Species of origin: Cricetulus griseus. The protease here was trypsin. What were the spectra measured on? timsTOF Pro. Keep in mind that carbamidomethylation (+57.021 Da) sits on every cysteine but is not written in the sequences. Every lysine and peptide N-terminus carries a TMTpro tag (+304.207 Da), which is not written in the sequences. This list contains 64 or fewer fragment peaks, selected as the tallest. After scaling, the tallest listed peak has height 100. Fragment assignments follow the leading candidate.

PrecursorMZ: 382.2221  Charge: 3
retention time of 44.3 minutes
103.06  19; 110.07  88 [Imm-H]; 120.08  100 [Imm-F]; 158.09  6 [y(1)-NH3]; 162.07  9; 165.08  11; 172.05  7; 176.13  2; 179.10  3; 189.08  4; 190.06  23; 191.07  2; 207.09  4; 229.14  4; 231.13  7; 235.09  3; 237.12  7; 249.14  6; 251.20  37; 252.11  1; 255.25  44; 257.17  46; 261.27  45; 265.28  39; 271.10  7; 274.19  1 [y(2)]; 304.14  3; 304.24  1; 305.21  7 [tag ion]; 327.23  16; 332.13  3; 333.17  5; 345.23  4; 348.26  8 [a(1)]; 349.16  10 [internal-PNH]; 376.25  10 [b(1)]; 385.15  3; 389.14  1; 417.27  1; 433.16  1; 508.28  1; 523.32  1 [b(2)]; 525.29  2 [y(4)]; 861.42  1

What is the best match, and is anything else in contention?
AFPNHVR
Match probability: 90%

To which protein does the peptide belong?
rRNA adenine N(6)-methyltransferase (A0A8C2MYZ0), residues 120 to 126 (not unique: other genes encoding it, 1).

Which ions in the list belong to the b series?
b1 and b2.

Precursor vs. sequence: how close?
The computed m/z is 382.2231; the error is therefore -2.5 ppm.

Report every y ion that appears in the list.
y2 and y4.